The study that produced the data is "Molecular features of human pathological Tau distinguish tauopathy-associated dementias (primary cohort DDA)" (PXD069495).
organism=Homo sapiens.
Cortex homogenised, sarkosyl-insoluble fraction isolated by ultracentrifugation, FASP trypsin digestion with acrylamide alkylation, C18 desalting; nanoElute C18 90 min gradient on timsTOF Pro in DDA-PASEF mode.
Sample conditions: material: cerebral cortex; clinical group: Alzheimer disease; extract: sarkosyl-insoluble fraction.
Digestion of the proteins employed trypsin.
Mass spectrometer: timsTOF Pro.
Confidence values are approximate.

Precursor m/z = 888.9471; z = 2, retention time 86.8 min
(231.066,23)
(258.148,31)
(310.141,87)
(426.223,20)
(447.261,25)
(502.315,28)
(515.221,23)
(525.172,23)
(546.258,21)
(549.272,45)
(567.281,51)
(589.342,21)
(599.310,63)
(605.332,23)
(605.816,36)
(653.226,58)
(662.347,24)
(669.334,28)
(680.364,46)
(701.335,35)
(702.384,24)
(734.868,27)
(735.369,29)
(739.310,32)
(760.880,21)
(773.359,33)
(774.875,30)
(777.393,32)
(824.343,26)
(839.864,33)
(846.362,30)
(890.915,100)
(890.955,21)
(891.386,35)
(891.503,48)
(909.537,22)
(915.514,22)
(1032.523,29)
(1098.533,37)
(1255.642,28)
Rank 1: ELEQVC[Propionamide]NPIISGLYQ (favoured)
Measured neutral mass: 1775.880 Da
Labelled peaks: {"310.141": "y2", "567.281": "y5", "680.364": "y6", "599.310": "b5", "773.359": "b6", "549.272": "y5-H2O", "662.347": "y6-H2O", "258.148": "int ISG"}